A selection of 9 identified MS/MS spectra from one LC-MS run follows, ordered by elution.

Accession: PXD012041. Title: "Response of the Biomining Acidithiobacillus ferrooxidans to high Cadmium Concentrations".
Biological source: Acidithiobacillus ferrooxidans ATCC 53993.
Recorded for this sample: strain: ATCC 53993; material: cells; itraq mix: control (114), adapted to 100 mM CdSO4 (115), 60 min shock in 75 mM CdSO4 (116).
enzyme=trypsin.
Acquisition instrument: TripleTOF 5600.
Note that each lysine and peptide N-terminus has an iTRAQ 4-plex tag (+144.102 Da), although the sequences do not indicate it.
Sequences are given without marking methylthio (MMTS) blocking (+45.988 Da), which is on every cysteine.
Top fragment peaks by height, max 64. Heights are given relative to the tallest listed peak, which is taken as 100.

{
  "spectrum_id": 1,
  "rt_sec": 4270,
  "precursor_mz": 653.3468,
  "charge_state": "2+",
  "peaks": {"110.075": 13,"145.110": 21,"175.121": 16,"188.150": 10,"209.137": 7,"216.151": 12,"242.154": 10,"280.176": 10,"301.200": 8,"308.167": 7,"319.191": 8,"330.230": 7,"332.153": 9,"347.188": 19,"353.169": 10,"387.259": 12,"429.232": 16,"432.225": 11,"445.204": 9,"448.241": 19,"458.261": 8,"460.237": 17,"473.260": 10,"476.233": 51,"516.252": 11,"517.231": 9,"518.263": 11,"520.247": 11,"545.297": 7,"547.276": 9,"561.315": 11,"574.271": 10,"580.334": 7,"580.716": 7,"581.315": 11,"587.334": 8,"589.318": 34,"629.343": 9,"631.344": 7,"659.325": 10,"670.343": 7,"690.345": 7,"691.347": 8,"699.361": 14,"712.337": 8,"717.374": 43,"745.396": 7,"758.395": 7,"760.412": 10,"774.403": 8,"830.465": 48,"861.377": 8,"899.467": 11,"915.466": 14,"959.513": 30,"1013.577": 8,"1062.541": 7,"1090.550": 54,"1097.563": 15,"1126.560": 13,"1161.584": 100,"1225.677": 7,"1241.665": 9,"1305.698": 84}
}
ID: AMELQITAER
Confidence: 99%
Error: -6.9 ppm
Assigned peaks:
145.11 → cleaved tag
175.12 → y1
188.15 → a1
216.15 → b1
319.19 → a2
347.19 → b2
448.24 → a3
476.23 → b3
589.32 → b4
699.36 → b5-H2O
717.37 → b5
830.47 → b6
959.51 → y8
1090.55 → y9
1305.70 → precursor

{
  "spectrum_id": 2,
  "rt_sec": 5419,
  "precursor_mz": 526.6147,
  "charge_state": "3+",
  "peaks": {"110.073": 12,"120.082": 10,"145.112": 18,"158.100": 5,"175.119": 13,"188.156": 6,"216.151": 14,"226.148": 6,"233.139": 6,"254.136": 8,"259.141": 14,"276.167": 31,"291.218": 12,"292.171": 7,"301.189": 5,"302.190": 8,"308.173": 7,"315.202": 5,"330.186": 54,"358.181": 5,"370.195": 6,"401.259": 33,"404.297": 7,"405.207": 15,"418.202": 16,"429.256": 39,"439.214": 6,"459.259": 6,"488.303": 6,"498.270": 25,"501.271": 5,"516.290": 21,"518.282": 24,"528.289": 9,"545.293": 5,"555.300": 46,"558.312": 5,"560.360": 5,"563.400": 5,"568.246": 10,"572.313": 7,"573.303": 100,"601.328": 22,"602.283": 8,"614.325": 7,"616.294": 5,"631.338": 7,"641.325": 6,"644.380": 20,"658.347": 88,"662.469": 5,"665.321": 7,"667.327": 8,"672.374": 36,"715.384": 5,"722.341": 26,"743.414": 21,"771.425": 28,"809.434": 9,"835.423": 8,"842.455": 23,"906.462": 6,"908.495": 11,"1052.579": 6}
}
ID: ANVSGVALGM(ox)IETR
Confidence: 99%
Error: -9.0 ppm
Assigned peaks:
175.12 → y1
259.14 → y2-NH3
276.17 → y2
302.19 → a2
330.19 → b2
401.26 → a3
405.21 → y3
429.26 → b3
498.27 → b4-H2O
501.27 → y4-NH3
516.29 → b4
518.28 → y4
555.30 → b5-H2O
573.30 → b5
601.33 → y5-CH4SO
644.38 → a6
658.35 → y6-CH4SO
665.32 → y5
672.37 → b6
722.34 → y6
743.41 → b7
771.43 → y7-CH4SO
835.42 → y7
906.46 → y8

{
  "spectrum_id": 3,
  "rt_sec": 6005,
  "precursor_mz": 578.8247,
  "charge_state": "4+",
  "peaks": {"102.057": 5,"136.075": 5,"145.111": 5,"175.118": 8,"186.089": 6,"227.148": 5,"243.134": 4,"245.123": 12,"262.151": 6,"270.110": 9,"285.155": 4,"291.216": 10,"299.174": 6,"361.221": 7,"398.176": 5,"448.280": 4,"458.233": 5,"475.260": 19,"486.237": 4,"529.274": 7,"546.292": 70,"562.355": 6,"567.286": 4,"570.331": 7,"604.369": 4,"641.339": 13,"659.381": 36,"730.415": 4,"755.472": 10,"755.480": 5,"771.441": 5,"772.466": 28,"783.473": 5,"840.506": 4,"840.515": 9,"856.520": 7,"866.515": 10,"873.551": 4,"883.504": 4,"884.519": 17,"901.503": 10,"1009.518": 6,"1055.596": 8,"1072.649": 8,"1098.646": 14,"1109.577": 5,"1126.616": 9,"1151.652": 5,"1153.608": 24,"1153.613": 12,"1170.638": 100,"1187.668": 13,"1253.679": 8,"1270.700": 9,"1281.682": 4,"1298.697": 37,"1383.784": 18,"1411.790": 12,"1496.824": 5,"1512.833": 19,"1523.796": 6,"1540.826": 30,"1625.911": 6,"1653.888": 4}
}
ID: FRRPVTPGDQLELIANVSR
Confidence: 99%
Error: -8.0 ppm
Assigned peaks:
175.12 → y1
243.13 → int(LE)
245.12 → y2-NH3
262.15 → y2
285.16 → int(ANV)
361.22 → y3
448.28 → b2
458.23 → y4-NH3
475.26 → y4
529.27 → y5-NH3
546.29 → y5
604.37 → b3
641.34 → b10-NH3++
659.38 → y6
772.47 → y7
783.47 → b5-NH3
883.50 → y8-H2O
884.52 → b6-NH3
901.50 → y8
1153.61 → b9-NH3
1170.64 → b9
1270.70 → a10
1281.68 → b10-NH3
1298.70 → b10
1383.78 → a11
1411.79 → b11
1512.83 → a12
1523.80 → b12-NH3
1540.83 → b12
1625.91 → a13
1653.89 → b13

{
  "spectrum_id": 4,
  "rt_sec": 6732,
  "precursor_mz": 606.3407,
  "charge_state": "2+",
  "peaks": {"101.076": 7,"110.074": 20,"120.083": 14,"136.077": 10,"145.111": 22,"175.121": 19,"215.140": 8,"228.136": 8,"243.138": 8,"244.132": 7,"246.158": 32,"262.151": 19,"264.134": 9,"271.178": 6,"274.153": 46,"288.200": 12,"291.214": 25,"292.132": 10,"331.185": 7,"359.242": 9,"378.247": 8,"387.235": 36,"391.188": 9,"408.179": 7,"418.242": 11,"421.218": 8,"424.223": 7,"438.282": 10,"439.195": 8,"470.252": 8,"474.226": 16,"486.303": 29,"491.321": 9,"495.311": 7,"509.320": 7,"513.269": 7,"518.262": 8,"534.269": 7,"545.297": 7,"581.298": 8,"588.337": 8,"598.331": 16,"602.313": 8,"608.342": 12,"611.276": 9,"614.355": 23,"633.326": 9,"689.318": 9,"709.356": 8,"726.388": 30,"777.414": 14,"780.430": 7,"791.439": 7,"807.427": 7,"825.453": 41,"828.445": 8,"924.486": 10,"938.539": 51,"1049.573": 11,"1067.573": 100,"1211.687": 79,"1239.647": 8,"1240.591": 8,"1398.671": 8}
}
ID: EIVQYFLR
Confidence: 99%
Error: -13.5 ppm
Assigned peaks:
120.08 → F immonium
136.08 → Y immonium
175.12 → y1
246.16 → a1
271.18 → y2-NH3
274.15 → b1
288.20 → y2
359.24 → a2
387.24 → b2
418.24 → y3-NH3
424.22 → int(YFL)
439.20 → int(QYF)
486.30 → b3
581.30 → y4-NH3
598.33 → y4
614.36 → b4
709.36 → y5-NH3
726.39 → y5
777.41 → b5
825.45 → y6
924.49 → b6
938.54 → y7
1211.69 → precursor

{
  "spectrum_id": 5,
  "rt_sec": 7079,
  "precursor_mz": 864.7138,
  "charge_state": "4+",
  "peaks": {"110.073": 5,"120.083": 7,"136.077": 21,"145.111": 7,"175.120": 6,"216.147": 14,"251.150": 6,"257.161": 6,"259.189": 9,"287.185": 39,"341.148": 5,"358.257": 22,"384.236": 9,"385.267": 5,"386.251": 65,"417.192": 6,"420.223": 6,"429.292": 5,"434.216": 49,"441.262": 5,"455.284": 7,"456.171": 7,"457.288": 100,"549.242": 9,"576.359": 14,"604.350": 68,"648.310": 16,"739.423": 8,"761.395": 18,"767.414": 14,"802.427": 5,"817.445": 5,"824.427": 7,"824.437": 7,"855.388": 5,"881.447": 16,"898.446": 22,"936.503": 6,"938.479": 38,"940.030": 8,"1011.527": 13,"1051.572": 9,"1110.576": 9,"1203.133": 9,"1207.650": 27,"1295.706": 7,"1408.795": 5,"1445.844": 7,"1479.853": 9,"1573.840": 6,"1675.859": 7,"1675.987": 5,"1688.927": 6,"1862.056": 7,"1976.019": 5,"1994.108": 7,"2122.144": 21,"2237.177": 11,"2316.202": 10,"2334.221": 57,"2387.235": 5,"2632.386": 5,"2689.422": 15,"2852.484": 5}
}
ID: AAVAFYGGGIAPDQDSVGRKPVLHLVDQMR
Confidence: 99%
Error: -3.6 ppm
Assigned peaks:
110.07 → H immonium
120.08 → F immonium
136.08 → Y immonium
175.12 → y1
216.15 → b1
251.15 → int(LH)
259.19 → a2
287.19 → b2
358.26 → a3
386.25 → b3
417.19 → y3-NH3
429.29 → a4
434.22 → y3
456.17 → int(PDQD)
457.29 → b4
549.24 → y4
576.36 → a5
604.35 → b5
648.31 → y5
739.42 → a6
761.40 → y6
767.41 → b6
802.43 → y20+++
824.44 → b7
881.45 → b8
898.45 → y7
938.48 → b9
940.03 → y15++
1011.53 → y8
1051.57 → b10
1110.58 → y18-NH3++
1203.13 → y20++
1207.65 → y10
1479.85 → y11
1862.06 → y15-NH3
1994.11 → y16
2122.14 → y17
2237.18 → y18
2316.20 → y19-H2O
2334.22 → y19
2387.24 → y20-H2O
2632.39 → y23
2689.42 → y24
2852.48 → y25

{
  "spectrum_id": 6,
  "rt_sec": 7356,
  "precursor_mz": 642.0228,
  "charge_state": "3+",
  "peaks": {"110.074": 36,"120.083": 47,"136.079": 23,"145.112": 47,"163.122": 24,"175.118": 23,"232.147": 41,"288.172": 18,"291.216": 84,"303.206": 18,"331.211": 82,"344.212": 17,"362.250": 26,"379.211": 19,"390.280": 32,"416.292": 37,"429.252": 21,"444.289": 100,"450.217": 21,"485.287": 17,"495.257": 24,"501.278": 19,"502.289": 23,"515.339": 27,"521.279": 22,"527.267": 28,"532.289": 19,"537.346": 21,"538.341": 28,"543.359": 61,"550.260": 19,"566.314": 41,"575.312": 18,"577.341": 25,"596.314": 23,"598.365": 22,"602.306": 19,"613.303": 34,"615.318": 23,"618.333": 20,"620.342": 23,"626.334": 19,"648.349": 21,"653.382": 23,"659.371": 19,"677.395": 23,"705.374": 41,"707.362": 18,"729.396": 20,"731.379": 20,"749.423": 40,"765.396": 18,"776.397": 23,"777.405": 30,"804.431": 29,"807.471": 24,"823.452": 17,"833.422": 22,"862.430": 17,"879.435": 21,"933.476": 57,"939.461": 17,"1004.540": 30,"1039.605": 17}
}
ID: LQDFGVEILSTGGTAK
Confidence: 99%
Error: -4.7 ppm
Assigned peaks:
120.08 → F immonium
291.22 → y1
362.25 → y2
501.28 → b3
577.34 → y5
648.35 → b4
705.37 → b5
804.43 → b6
933.48 → b7

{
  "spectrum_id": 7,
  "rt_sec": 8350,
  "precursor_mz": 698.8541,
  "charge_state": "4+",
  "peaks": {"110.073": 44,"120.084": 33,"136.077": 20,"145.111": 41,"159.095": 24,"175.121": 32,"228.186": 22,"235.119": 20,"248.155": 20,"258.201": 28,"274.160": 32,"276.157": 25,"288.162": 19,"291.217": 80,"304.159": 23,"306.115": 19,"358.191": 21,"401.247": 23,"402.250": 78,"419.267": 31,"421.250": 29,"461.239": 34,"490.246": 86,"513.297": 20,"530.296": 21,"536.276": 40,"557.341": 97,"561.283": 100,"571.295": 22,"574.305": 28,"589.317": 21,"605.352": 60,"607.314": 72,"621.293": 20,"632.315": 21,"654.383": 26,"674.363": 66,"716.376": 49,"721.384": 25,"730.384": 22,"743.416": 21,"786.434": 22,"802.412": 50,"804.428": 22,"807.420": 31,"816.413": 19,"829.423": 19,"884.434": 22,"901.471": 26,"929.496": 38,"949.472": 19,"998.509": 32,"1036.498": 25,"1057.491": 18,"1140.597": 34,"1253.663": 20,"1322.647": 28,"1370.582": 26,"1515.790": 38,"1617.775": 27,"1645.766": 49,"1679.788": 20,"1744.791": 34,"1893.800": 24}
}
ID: LLGEPFQPPHPTPDGEESIADFVR
Confidence: 90%
Error: -2.4 ppm
Assigned peaks:
110.07 → H immonium
175.12 → y1
304.16 → y5++
421.25 → y3
536.28 → y4
557.34 → b4
607.31 → y5
654.38 → b5
721.38 → b12-NH3++
807.42 → y7
929.50 → b7

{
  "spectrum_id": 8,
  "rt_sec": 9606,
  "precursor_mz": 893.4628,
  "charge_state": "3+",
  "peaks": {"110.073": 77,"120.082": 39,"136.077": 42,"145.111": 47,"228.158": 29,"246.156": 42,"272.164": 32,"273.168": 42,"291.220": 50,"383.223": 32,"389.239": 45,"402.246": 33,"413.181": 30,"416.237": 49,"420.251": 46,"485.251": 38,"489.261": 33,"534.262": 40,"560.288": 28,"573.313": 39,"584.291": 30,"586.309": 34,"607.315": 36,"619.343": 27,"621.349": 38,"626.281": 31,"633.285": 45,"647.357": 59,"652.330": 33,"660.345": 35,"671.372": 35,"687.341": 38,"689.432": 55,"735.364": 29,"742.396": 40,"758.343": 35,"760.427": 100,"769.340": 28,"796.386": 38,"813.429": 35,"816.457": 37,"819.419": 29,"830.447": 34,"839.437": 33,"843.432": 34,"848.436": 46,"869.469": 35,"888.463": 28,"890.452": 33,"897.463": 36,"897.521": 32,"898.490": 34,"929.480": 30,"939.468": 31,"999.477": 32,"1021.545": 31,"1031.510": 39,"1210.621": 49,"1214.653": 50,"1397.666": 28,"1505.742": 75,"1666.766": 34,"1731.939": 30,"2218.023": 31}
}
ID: QIGGFLHLYPGEEACAIGVLEK
Confidence: 90%
Error: -6.9 ppm
Assigned peaks:
110.07 → H immonium
120.08 → F immonium
136.08 → Y immonium
145.11 → cleaved tag
273.17 → b1
291.22 → y1
402.25 → y2-H2O
420.25 → y2
647.36 → b5
689.43 → y5
897.52 → b7
1505.74 → y13

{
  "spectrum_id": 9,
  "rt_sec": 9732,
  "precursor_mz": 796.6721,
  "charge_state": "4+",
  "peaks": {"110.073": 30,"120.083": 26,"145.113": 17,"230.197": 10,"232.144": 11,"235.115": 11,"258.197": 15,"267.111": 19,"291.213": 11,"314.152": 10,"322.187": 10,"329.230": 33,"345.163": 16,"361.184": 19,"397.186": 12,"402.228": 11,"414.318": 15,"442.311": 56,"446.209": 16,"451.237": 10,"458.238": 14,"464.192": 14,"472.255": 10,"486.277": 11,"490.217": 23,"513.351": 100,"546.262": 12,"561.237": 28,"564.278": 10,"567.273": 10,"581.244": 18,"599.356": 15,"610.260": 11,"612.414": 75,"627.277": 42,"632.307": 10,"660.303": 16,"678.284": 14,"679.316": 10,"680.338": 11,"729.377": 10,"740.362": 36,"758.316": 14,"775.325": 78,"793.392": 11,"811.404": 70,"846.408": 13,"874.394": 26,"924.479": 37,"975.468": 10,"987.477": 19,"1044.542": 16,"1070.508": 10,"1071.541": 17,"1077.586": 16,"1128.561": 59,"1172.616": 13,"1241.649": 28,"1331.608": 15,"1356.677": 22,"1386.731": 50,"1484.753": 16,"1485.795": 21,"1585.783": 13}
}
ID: IAIAVPPHNDVDVLTQDLGFIAIHEEGR
Confidence: 99%
Error: -7.9 ppm
Assigned peaks:
110.07 → H immonium
120.08 → F immonium
230.20 → a1
232.14 → y2
235.12 → int(PH)
258.20 → b1
314.15 → y5++
329.23 → b2
361.18 → y3
414.32 → a3
442.31 → b3
446.21 → int(PPHN)
490.22 → y4
513.35 → b4
561.24 → int(PPHND)
610.26 → y5-NH3
612.41 → b5
627.28 → y5
660.30 → int(PPHNDV)
740.36 → y6
793.39 → y14++
811.40 → y7
924.48 → y8
1071.54 → y9
1128.56 → y10
1241.65 → y11
1356.68 → y12
1386.73 → b12
1484.75 → y13
1485.80 → b13
1585.78 → y14